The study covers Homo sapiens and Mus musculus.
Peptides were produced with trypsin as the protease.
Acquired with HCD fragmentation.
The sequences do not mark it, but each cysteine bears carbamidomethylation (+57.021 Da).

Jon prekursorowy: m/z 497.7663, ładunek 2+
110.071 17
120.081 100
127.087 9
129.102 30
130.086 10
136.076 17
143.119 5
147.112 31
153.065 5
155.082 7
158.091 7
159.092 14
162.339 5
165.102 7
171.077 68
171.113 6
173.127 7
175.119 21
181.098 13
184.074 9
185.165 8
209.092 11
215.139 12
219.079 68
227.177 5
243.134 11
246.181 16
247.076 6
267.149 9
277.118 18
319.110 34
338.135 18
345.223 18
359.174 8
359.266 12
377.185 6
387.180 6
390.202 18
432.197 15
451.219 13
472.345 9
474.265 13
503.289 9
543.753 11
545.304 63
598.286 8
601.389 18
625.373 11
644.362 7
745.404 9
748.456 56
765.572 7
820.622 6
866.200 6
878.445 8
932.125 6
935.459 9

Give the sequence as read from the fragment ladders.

For the precursor at m/z 497.7663 in charge state 2+, the neutral mass is 993.518 Da.

y series from the C-terminal end, starting value H2O + H+ (19.018):
y1 147.112: +128.094 = K
y2 246.181: +99.069 = V
y3 359.266: +113.085 = L/I
y4 472.345: +113.079 = L/I
y5 601.389: +129.044 = E
y6 748.456: +147.067 = F
From: last y ion; to: whole peptide (MH+); difference: 246.07 = a gap that may be D + M (this step gives no order)

Putting the steps together: {246.07}FELLVK. This is not a full sequence. Read L as L or I.

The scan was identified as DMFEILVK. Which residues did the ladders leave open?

246.07: DM, 246.067 by calculation
Whole peptide: calculated 993.521 Da, measured 993.518.

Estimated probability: 99%
Explained peaks: 120.081 -> imm. F, 219.079 -> a2, 748.456 -> y6, 147.112 -> y1, 129.102 -> y1-H2O, 601.389 -> y5, 390.202 -> internal-FEI, 246.181 -> y2, 359.266 -> y3, 130.086 -> y1-NH3, 472.345 -> y4, 247.076 -> b2